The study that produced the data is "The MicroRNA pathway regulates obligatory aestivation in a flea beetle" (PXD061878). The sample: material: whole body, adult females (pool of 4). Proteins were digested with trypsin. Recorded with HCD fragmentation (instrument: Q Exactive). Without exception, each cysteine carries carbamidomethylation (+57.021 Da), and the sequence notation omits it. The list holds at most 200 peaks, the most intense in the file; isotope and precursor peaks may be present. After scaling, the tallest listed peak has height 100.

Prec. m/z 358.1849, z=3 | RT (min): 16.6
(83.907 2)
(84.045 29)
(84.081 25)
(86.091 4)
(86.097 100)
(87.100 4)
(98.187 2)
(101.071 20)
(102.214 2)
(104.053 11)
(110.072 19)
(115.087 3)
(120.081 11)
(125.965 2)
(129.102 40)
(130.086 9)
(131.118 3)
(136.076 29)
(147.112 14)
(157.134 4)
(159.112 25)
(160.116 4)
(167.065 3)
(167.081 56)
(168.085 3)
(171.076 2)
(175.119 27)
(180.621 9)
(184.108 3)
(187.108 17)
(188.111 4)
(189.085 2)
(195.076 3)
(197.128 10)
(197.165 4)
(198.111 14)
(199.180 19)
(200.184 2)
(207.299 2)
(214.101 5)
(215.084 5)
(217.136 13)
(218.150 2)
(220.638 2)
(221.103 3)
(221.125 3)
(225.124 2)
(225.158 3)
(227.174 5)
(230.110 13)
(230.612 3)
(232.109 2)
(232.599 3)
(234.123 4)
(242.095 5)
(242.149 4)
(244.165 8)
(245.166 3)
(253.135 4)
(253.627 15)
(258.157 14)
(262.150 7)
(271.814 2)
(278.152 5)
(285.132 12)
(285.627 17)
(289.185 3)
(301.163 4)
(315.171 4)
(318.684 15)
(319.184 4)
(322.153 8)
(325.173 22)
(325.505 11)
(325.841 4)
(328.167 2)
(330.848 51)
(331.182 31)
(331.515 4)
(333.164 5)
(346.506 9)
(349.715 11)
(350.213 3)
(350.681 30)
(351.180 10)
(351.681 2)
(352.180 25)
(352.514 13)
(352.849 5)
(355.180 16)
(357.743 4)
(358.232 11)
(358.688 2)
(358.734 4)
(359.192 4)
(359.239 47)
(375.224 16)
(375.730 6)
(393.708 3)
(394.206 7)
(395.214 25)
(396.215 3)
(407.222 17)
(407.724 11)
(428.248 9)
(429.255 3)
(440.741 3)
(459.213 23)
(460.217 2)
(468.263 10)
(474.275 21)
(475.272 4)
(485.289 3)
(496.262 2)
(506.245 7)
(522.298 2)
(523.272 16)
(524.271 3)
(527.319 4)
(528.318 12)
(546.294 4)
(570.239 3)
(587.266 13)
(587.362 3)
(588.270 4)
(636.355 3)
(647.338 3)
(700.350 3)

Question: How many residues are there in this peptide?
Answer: Peptide length = 8 residues.

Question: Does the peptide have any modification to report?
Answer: Yes, oxidation on M7.

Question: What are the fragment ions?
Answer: 84.045 (Q-NH3 immonium) | 86.097 (L/I immonium) | 87.100 (L/I immonium 13C) | 101.071 (a1) | 104.053 (M immonium) | 110.072 (H immonium) | 175.119 (y1) | 198.111 (y3-CH4SO++) | 230.110 (y3++) | 230.612 (y3++ 13C) | 232.109 (a2) | 234.123 (y5+++) | 242.095 (b2-H2O) | 258.157 (y2-CH4SO) | 285.627 (y4-NH3++) | 318.684 (y5-CH4SO++) | 319.184 (y5-CH4SO++ 13C) | 322.153 (y2) | 350.681 (y5++) | 351.180 (y5++ 13C) | 351.681 (y5++ 13C2) | 352.180 (precursor-H2O+++) | 352.514 (precursor-H2O+++ 13C) | 352.849 (precursor-H2O+++ 13C2) | 355.180 (b3-H2O) | 375.224 (y6-CH4SO++) | 395.214 (y3-CH4SO) | 396.215 (y3-CH4SO 13C) | 407.222 (y6++) | 407.724 (y6++ 13C) | 459.213 (y3) | 460.217 (y3 13C) | 468.263 (b4-H2O) | 523.272 (y4-CH4SO) | 524.271 (y4-CH4SO 13C) | 570.239 (y4-NH3) | 587.266 (y4) | 588.270 (y4 13C) | 636.355 (y5-CH4SO) | 700.350 (y5)

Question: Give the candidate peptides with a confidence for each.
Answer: QMLLQHM[Oxidation]R, probability 0.99